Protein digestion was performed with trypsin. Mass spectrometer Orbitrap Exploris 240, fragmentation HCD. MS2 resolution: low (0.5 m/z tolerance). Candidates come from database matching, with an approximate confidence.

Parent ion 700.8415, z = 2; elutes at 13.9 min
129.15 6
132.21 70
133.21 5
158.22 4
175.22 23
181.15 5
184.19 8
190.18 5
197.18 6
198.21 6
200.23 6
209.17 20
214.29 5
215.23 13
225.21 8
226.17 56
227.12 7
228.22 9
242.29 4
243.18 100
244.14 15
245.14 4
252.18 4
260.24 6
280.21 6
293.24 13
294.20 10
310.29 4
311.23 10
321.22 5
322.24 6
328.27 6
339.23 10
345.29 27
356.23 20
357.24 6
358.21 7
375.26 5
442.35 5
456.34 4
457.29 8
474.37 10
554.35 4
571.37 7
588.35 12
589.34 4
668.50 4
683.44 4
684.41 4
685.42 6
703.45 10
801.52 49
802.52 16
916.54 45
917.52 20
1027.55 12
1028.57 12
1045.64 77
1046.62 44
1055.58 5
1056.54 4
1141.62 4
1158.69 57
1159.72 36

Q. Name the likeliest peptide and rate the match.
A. NQIEDVNNEGLR (99%)

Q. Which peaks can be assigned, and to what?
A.
175.22  y1+
345.29  y3+
474.37  y4+
588.35  y5+
801.52  y7+
916.54  y8+
1045.64  y9+
1158.69  y10+
243.18  b2+
356.23  b3+
1056.54  b9+
158.22  y1-NH3+
456.34  y4-H2O+
571.37  y5-NH3+
685.42  y6-NH3+
1027.55  y9-H2O+
1141.62  y10-NH3+
225.21  b2-H2O+
226.17  b2-NH3+
339.23  b3-NH3+
215.23  a2+
357.24  b3+ isotope
589.34  y5+ isotope
802.52  y7+ isotope
917.52  y8+ isotope
1046.62  y9+ isotope
1159.72  y10+ isotope

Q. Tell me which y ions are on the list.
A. y1, y3, y4, y5, y7, y8, y9 and y10.